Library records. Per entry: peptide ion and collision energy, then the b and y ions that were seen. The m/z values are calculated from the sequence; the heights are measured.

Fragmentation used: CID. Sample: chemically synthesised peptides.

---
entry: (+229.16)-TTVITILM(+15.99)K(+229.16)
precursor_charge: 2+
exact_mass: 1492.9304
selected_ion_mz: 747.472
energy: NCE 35
peak_mz: [644.418, 531.334, 850.527, 963.611, 636.395, 376.276, 858.550, 971.634, 432.266, 523.311, 1118.669, 331.218, 1062.679, 1163.727, 375.243]
rel_int: [1000, 750, 700, 650, 570, 510, 450, 440, 310, 210, 200, 190, 190, 190, 20]
annotation: ["b4", "b3", "y5", "y6", "y3", "y1", "b6", "b7", "b2", "y2", "b8", "b1", "y7", "y8", "y4 2+"]

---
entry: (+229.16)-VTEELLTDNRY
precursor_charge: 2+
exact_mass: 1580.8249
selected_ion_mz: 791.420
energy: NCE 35
peak_mz: [1130.614, 452.225, 700.883, 914.540, 688.371, 801.456, 1015.587, 1253.601, 781.384, 567.252, 668.300, 894.468, 329.239, 559.329, 1023.511, 430.286, 627.304, 1244.657, 338.182, 1152.553]
rel_int: [1000, 890, 320, 170, 160, 110, 100, 80, 70, 60, 60, 60, 50, 50, 40, 20, 20, 20, 10, 10]
annotation: ["b8", "y3", "b10 2+", "b6", "b4", "b5", "b7", "y10", "y6", "y4", "y5", "y7", "b1", "b3", "y8", "b2", "y10 2+", "b9", "y2", "y9"]

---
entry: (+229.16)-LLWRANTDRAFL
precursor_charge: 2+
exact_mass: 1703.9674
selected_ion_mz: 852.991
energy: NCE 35
peak_mz: [1199.673, 506.309, 787.444, 678.391, 600.340, 713.909, 722.383, 907.463, 836.426, 456.338, 798.519, 343.254, 642.418, 625.325, 621.336, 983.599, 681.867, 869.556, 1084.646, 1362.728]
rel_int: [1000, 791, 726, 339, 274, 161, 161, 129, 113, 97, 97, 81, 65, 48, 32, 32, 16, 16, 16, 16]
annotation: ["b8", "y4", "b11 2+", "b9 2+", "b8 2+", "b10 2+", "y6", "y8", "y7", "b2", "b4", "b1", "b3", "y10 2+", "y5", "b6", "y11 2+", "b5", "b7", "y11"]

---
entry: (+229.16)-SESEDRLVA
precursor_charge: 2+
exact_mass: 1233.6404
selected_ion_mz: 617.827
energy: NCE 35
peak_mz: [573.336, 777.346, 458.309, 467.227, 662.319, 523.769, 446.245, 789.410, 459.730, 533.277, 918.453, 229.658, 317.202, 702.378]
rel_int: [1000, 550, 510, 490, 420, 270, 170, 170, 120, 70, 60, 50, 40, 20]
annotation: ["y5", "b5", "y4", "b6 2+", "b4", "b7 2+", "b2", "y7", "y8 2+", "b3", "y8", "y4 2+", "b1", "y6"]